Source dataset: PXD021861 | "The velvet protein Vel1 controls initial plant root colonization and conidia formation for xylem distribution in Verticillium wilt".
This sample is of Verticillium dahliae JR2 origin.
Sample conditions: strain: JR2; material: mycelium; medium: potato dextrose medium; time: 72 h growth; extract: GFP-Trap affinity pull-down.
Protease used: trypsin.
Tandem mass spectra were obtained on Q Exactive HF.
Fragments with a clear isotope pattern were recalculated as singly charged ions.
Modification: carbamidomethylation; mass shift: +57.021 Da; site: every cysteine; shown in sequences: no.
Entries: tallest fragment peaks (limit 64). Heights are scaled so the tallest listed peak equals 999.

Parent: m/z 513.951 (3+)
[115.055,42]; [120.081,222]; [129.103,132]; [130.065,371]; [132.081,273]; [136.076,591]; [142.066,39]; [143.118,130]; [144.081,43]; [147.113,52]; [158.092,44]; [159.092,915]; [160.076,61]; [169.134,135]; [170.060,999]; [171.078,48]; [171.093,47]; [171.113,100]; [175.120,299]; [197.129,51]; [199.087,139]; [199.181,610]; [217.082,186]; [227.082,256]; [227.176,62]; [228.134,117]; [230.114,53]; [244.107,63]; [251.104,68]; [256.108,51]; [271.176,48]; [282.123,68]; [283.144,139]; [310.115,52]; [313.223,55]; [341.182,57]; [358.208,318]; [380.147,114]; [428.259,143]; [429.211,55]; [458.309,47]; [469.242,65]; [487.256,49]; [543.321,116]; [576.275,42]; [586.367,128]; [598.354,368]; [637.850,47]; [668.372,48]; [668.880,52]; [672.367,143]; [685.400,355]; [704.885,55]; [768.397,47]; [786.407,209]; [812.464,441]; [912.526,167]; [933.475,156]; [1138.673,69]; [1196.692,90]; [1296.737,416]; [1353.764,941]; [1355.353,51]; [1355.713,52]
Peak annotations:
mz,ion
175.120,y1 +R
458.309,y4 +GLL
586.367,y5 +Q
358.208,y6(2+) +E
812.464,y7 +P
1138.673,y10 +AVR
598.354,y11(2+) +G
1296.737,y12 +T
1353.764,y13 +G
244.107,b2 +WG
158.092,y1-17
271.176,y2-17
668.372,y13-18(2+)
668.880,y13-17(2+)
228.134,int(GAV)
230.114,int(TGA)
159.092,immonium W
Leading candidate: WGTGAVRPEQGLLR
Confidence: 0.99
Molecular formula: C68H110N22O19 | Theoretical neutral mass: 1538.8318 Da | Bond coverage: 9 of 13 | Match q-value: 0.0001